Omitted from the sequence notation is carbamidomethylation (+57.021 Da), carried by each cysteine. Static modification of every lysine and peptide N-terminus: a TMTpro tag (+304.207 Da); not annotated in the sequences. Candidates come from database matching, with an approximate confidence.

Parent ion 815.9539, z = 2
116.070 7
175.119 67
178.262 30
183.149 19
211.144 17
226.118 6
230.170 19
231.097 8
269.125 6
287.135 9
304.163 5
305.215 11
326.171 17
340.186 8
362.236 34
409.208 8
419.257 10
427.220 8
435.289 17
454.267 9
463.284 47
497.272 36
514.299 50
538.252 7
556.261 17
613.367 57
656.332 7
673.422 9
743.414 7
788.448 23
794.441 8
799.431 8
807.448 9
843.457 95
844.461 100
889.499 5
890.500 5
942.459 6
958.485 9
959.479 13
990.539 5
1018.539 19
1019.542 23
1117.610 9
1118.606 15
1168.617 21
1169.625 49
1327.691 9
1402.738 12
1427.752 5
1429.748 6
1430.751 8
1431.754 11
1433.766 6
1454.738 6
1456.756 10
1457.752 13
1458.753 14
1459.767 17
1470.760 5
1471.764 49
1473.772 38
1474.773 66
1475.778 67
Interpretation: GTPLDTEVPLER
Match confidence: almost certain, 99%
Molecular formula: C65[13C]7H120N16[15N]2O24; Calculated monoisotopic mass: 1629.8898 Da; Backbone bonds with an ion: 9 of 11; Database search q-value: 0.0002; Order not fixed by the main ion series: P3-L4, P9-L10
Marked peaks: 175.119 is y1; 287.135 is y2-NH3; 304.163 is y2; 305.215 is tag ion; 326.171 is internal-PLD; 340.186 is internal-PLE; 362.236 is b1; 427.220 is internal-TPLD; 435.289 is a2; 463.284 is b2; 497.272 is y4-NH3; 514.299 is y4; 556.261 is internal-PLDTE; 613.367 is y5; 673.422 is b4; 788.448 is b5; 807.448 is precursor-NH3^2; 843.457 is y7; 844.461 is y7+i; 889.499 is b6; 890.500 is b6+i; 958.485 is y8; 990.539 is a7; 1018.539 is b7; 1019.542 is b7+i; 1117.610 is b8; 1168.617 is y10

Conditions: Biological source: Mus musculus. Recorded for this sample: material: heart. The protease here was trypsin. Data were collected with HCD fragmentation on Orbitrap Fusion Lumos.